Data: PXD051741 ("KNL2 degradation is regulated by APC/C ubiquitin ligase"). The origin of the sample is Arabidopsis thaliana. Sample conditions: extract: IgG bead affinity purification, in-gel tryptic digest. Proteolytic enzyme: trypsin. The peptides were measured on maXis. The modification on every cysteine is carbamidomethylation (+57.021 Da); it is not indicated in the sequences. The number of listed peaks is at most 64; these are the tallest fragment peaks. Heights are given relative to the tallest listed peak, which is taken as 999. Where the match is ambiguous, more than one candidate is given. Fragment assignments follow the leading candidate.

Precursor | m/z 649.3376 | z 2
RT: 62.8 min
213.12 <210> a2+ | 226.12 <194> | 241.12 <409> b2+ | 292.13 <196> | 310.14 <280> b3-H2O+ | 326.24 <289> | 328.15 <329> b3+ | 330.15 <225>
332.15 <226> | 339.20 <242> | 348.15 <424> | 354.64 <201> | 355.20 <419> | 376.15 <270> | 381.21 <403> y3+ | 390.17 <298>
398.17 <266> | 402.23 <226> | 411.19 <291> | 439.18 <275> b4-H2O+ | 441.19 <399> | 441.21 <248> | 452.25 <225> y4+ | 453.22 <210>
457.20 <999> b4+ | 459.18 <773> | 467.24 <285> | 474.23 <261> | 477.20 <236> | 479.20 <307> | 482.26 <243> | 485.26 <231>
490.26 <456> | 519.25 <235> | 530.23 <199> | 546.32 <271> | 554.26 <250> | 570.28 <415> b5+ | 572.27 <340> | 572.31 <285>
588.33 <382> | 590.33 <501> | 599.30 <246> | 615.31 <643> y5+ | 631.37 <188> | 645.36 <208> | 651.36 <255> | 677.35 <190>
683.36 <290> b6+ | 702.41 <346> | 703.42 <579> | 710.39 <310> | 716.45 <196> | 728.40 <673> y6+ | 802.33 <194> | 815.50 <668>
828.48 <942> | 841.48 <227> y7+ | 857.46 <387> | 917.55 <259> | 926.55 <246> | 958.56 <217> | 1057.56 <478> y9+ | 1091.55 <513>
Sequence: [Delta:H(2)C(2)]-VDSELIYAYAK
Confidence: 0.90
Modified residues: an acetaldehyde adduct on the N-terminus | Error: +0.4 ppm | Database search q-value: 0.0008 | Precursor neutral mass: 1296.661 Da | Order taken from the database: V1-D2, Y9-K11